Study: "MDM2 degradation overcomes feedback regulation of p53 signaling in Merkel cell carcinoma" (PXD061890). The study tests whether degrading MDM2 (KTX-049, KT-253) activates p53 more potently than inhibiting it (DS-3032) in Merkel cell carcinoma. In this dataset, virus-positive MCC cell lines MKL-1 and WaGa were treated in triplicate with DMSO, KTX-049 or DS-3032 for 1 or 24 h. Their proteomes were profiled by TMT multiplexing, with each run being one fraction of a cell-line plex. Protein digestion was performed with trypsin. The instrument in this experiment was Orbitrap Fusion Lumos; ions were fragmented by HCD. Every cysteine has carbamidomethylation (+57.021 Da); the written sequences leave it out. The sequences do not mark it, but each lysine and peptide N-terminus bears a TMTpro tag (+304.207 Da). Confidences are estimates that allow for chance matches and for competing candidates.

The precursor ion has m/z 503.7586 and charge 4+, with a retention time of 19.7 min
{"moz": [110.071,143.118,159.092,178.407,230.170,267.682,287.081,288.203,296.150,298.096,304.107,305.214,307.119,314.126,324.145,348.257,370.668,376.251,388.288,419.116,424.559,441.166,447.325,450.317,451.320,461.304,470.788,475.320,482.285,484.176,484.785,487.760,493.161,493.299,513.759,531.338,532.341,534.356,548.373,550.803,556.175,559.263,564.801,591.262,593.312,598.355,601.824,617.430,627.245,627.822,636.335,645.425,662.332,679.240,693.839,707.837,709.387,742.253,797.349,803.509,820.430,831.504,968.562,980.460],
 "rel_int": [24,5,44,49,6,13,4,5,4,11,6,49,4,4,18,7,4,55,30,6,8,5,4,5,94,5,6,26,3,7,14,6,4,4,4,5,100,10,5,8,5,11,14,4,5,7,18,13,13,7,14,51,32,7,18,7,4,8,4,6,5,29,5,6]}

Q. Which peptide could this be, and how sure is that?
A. AVGIWHCGS[-18.0106]CM[+15.9949]K [good]

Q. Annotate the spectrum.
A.
110.071  H immonium
159.092  W immonium
287.081  int(CGS[-18.0106])
296.150  int(WH-CO)
298.096  int(HC)
305.214  intact tag
324.145  int(WH)
348.257  a1
376.251  b1
447.325  a2
451.320  y1
475.320  b2
484.176  int(WHC)
484.785  b6^2
487.760  precursor-CH4SO^4
532.341  b3
534.356  y2-CH4SO
559.263  y7-CH4SO^2
564.801  b7^2
591.262  y7^2
593.312  b8^2
598.355  y2
617.430  a4
627.822  b9^2
645.425  b4
707.837  b10^2
803.509  a5
820.430  y5-CH4SO
831.504  b5
968.562  b6
980.460  y6-CH4SO

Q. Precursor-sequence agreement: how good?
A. The error is -1.7 ppm, given a calculated m/z of 503.7595.

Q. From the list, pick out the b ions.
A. b1, b2, b3, b4, b5, b6, b7, b8, b9 and b10.